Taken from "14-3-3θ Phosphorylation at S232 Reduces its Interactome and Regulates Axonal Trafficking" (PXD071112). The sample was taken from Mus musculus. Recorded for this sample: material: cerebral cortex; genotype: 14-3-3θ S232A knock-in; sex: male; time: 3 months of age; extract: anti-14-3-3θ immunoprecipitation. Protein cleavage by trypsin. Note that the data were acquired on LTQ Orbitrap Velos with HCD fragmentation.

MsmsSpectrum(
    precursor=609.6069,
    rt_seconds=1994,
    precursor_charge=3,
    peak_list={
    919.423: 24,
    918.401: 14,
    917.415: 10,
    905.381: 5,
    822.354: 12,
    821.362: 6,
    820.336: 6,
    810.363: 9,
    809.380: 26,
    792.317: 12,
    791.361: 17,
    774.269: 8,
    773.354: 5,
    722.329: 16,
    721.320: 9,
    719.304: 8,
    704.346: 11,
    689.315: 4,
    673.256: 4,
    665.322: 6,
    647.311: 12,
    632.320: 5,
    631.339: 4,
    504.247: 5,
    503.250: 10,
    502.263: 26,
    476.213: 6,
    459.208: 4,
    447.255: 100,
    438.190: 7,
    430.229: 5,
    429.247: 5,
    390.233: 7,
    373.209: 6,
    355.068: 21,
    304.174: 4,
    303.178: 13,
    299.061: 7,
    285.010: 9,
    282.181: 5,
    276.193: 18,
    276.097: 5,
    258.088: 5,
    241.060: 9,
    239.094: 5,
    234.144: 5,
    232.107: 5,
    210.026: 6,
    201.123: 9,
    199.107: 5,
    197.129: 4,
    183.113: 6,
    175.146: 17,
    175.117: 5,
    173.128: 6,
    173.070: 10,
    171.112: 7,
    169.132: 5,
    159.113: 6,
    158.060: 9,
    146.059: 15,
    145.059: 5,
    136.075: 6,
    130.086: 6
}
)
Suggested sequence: VTETSSSEPM(+15.99)PEYEPK 20% / PYKC(+57.02)SHC(+57.02)NKDFSQR 10%
Different peptides fit this precursor.
Measured neutral mass: 1825.799 Da
Matched peaks for the leading candidate: 130.086 -> y1-NH3, 136.075 -> Y immonium, 173.128 -> a2, 183.113 -> b2-H2O, 201.123 -> b2, 373.209 -> y3, 647.311 -> y5-H2O, 665.322 -> y5, 821.362 -> b8, 918.401 -> b9